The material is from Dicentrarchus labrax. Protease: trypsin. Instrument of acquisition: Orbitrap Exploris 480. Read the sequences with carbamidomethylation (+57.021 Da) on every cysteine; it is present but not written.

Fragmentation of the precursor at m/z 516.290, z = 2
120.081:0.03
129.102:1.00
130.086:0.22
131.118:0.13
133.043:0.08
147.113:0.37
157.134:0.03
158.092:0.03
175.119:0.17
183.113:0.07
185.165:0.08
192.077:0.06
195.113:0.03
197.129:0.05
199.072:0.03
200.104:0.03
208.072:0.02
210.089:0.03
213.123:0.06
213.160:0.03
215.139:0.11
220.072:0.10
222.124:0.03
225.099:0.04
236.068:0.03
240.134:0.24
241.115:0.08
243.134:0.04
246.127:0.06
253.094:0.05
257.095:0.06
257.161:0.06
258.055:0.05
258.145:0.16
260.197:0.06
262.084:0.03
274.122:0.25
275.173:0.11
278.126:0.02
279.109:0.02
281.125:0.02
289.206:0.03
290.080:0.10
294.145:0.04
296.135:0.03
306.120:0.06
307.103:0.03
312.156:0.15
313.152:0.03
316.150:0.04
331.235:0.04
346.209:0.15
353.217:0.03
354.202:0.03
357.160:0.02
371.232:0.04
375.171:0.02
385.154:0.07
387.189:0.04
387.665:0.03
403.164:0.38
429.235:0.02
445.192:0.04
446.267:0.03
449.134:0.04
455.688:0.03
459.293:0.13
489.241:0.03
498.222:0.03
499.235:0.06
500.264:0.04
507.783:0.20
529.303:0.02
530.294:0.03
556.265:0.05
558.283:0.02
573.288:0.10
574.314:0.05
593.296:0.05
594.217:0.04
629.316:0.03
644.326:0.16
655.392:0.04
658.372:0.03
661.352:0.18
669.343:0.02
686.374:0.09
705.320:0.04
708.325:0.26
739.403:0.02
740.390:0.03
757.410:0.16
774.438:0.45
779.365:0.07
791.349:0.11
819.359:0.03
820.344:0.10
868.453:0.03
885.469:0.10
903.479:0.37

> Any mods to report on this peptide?
Modifications to report: none.

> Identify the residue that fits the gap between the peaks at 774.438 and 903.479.
Gap of 129.041 observed, consistent with residue mass 129.043 for glutamate (E).

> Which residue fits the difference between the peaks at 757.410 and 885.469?
Gap: 128.059 | Match: glutamine (Q) | Residue mass: 128.059

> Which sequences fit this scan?
KELSDIAQK - near certain, 99%

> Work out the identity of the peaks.
- 129.102: y1-H2O
- 130.086: y1-NH3
- 147.113: y1
- 200.104: int AQ
- 215.139: int EL-CO
- 240.134: b2-H2O
- 243.134: int EL
- 257.161: y2-H2O
- 258.145: b2
- 275.173: y2
- 316.150: int LSD
- 346.209: y3
- 353.217: b3-H2O
- 354.202: b3-NH3
- 371.232: b3
- 387.189: int SDIA
- 429.235: int LSDI
- 445.192: int ELSD
- 459.293: y4
- 507.783: prec-NH3(2+)
- 556.265: b5-NH3
- 573.288: b5
- 574.314: y5
- 644.326: y6-NH3
- 661.352: y6
- 669.343: b6-NH3
- 686.374: b6
- 739.403: b7-H2O
- 740.390: b7-NH3
- 757.410: b7
- 774.438: y7
- 885.469: b8
- 903.479: y8

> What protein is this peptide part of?
Fructose-bisphosphate aldolase (A0A8C4ERS3), residues 14 to 22; the same sequence is also encoded elsewhere (other genes: 3).

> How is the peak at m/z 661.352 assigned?
m/z 661.352 corresponds to y6, i.e. the last 6 residues (SDIAQK), charge 1+.

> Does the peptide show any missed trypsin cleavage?
1, located after K1.

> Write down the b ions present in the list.
b2, b3, b5, b6, b7 and b8.